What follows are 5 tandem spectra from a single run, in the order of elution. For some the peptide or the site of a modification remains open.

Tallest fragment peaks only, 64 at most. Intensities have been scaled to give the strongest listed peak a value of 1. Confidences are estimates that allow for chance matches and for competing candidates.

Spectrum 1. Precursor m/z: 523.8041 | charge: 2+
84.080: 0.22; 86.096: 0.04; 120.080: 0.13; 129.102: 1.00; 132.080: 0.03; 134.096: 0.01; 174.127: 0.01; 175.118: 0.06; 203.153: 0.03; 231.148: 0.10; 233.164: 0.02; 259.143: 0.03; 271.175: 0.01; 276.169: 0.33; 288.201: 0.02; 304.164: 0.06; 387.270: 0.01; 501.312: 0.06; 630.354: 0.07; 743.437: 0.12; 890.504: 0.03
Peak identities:
ion	m/z
y1 +R	175.118
y2 +I	288.201
y3 +V	387.270
y4 +N	501.312
y5 +E	630.354
y6 +L	743.437
y7 +F	890.504
b2 +[+57.0215]-VF	304.164
y2-NH3	271.175
a1	129.102
a2	276.169
immonium L/I	86.096
immonium F	120.080
Top candidate: [+57.0215]-VFLENVIR
Est. probability: 0.45
Lower-ranked matches: [+57.0215]-VFLENVLR [0.45]
Observed mass: 1045.594 Da

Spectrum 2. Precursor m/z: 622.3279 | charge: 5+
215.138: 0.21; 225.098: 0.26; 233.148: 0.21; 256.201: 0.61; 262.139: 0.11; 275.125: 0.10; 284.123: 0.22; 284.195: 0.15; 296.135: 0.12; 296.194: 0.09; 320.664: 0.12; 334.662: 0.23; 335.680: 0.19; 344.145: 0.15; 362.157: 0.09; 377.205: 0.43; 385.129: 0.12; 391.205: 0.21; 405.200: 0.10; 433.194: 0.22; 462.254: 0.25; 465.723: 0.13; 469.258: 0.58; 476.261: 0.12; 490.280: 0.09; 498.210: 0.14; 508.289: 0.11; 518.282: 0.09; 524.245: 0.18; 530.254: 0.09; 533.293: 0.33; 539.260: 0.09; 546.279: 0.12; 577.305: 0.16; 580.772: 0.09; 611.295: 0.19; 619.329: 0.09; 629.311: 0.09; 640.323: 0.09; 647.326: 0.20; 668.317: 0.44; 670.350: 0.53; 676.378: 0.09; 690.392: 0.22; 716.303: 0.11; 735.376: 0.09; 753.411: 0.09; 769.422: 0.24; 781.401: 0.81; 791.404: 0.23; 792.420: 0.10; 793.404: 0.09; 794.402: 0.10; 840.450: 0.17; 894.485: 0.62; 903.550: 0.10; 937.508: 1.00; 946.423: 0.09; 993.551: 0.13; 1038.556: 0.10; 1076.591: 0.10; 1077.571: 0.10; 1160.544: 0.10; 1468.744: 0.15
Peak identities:
ion	m/z
y2 +DK	262.139
y4 +SL	462.254
y5 +A	533.293
y6 +H	670.350
y6^2	335.680
y7 +V	769.422
y8 +A	840.450
y9 +P	937.508
y9^2	469.258
y10 +T	1038.556
y14	1468.744
b2 +[+57.0215]-LL	284.195
b4 +SH	508.289
b5 +C[+57.0215]	668.317
b5^2	334.662
b6 +L	781.401
b6^2	391.205
b7 +L	894.485
b8 +V	993.551
y15-H2O^2	794.402
b4-H2O	490.280
b9-H2O	1076.591
a2	256.201
a5	640.323
a6	753.411
int TL	215.138
int SH	225.098
int HH	275.125
int PAD	284.123
int ASH	296.135
int SHH-H2O	344.145
int SHH	362.157
int SHC[+57.0215]	385.129
int ASHH	433.194
int PAVHA	476.261
int LSHC[+57.0215]	498.210
Top candidate: [+57.0215]-LLSHC[+57.0215]LLVTLASHHPADFTPAVHASLDK
Est. probability: 0.75
Observed mass: 3106.603 Da

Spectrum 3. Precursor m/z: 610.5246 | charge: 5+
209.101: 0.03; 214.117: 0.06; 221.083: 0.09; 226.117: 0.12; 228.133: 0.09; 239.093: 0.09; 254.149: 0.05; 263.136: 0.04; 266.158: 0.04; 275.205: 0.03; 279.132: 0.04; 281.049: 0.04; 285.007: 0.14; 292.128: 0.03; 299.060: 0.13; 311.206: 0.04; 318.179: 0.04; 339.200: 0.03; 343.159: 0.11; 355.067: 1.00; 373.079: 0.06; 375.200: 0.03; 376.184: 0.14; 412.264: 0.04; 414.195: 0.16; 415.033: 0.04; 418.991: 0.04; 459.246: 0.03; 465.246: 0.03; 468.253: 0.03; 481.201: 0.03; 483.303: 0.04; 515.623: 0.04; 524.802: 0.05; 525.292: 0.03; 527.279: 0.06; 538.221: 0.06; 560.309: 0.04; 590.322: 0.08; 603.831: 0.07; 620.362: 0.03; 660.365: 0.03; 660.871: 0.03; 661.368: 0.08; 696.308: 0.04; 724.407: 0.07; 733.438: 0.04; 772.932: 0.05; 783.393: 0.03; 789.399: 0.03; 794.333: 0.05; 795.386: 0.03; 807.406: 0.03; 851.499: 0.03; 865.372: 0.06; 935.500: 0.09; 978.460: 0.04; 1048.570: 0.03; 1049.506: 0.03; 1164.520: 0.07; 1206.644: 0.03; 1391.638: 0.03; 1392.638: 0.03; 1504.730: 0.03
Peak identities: nothing assigned
Top candidate: unassigned
Observed mass: 3047.587 Da

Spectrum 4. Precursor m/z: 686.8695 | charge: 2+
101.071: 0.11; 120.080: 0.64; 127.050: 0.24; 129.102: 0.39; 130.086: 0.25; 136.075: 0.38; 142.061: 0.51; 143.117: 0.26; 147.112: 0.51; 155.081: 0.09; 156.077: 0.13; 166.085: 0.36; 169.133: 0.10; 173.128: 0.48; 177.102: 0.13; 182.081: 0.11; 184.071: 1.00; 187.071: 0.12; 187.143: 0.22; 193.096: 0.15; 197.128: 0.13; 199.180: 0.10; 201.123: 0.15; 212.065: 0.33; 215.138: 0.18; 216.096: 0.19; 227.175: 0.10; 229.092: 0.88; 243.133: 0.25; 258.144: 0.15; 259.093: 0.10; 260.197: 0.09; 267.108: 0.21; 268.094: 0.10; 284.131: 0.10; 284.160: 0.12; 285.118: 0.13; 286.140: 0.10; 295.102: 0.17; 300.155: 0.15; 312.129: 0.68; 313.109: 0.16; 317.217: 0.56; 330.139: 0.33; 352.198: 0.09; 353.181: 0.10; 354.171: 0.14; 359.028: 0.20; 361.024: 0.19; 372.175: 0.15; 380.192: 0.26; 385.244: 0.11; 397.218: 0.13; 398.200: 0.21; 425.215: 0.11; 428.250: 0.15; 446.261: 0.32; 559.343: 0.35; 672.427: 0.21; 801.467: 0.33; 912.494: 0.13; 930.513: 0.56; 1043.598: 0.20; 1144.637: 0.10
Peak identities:
ion	m/z
y1 +K	147.112
y2 +L	260.197
y3 +G	317.217
y4 +E	446.261
y5 +L	559.343
y6 +I	672.427
y7 +E	801.467
y8 +E	930.513
y9 +L	1043.598
y10 +T	1144.637
b2 +[+57.0215]-GN	229.092
b3 +T	330.139
y1-H2O	129.102
y1-NH3	130.086
y4-H2O	428.250
y8-H2O	912.494
b2-NH3	212.065
b3-H2O	312.129
b3-NH3	313.109
b4-H2O	425.215
int LEG	300.155
int LEE	372.175
Top candidate: [+57.0215]-GNTLEEILEGLK
Est. probability: 0.60
Observed mass: 1371.724 Da

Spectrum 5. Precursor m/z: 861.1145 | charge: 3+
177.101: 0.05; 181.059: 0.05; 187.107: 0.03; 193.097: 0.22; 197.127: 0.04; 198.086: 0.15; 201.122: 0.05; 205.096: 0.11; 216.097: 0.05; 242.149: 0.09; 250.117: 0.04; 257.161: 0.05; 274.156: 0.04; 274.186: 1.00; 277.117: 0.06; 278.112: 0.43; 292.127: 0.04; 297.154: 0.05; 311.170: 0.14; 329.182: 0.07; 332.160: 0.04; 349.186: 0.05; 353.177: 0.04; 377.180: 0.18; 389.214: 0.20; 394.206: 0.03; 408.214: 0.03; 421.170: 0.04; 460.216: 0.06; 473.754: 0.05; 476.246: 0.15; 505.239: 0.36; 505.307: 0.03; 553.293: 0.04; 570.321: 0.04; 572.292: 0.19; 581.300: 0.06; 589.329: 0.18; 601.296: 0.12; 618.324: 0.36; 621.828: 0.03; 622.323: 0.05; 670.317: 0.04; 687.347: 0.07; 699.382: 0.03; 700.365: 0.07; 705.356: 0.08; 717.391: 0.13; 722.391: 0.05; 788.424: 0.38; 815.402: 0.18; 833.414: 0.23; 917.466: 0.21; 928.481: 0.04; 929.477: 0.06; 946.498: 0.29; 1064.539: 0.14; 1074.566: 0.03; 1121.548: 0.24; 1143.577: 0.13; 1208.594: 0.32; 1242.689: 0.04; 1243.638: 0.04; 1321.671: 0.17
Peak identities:
ion	m/z
y2 +VR	274.186
y3 +D	389.214
y4 +S	476.246
y5 +L	589.329
y6 +Q	717.391
y7 +A	788.424
y8 +E	917.466
y9 +F	1064.539
y10 +G	1121.548
y11 +S	1208.594
y12 +I	1321.671
b2 +[+57.0215]-YG	278.112
b3 +V	377.180
b4 +Q	505.239
b5 +L	618.324
b6 +S	705.356
b7 +Q	833.414
b8 +I	946.498
b9 +Q	1074.566
y2-NH3	257.161
y6-H2O	699.382
y6-NH3	700.365
b5-NH3	601.296
b6-H2O	687.347
b7-H2O	815.402
b8-H2O	928.481
b8-NH3	929.477
b10-H2O	1143.577
b11-NH3	1243.638
a1	193.097
a2	250.117
a3	349.186
int GF-CO	177.101
int SV	187.107
int SQ-H2O	198.086
int LS	201.122
int GF	205.096
int SQ	216.097
int QL	242.149
int FE	277.117
int SGF	292.127
int QLS-H2O	311.170
int QLS	329.182
int SGFE	421.170
Top candidate: [+57.0215]-YGVQLSQIQSVISGFEAQLSDVR
Est. probability: 0.75
Observed mass: 2580.322 Da

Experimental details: enzyme=trypsin. Fragmentation was done with HCD.